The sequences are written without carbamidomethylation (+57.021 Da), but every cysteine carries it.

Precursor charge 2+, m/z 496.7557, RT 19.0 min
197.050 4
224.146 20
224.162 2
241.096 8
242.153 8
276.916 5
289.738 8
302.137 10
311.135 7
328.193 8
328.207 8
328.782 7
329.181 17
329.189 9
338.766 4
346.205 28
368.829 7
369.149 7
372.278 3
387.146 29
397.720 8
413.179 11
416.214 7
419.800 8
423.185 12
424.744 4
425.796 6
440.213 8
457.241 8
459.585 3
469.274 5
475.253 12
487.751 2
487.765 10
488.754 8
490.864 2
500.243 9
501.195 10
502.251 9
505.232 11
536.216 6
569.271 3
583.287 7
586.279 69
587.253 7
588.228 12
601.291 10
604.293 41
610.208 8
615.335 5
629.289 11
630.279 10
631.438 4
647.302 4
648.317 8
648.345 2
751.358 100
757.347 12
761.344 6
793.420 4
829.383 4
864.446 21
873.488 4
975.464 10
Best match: QLFEEQAK (99%)
Elemental formula: C44H69N11O15; Backbone bonds with an ion: 5 of 7; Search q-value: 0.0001; Observed mass: 991.497 Da; Order taken from the database: Q6-K8
Fragment annotation: b_2 = 242.153; y_3-NH3 = 329.181; y_3 = 346.205; y_4-H2O = 457.241; y_4 = 475.253; p-H2O^2+ = 487.751; b_4-H2O = 500.243; y_5-H2O = 586.279; y_5 = 604.293; b_5-H2O = 629.289; b_5-NH3 = 630.279; b_5 = 647.302; y_6 = 751.358; b_6-H2O = 757.347; b_7-NH3 = 829.383; y_7 = 864.446

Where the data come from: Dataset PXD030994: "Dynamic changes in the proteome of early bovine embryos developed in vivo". Sample from Bos taurus. Recorded for this sample: strain: Holstein (donor dams); material: pooled embryos; setting: developed in vivo; time: blastocyst. Proteolytic enzyme: trypsin. Spectra from timsTOF Pro.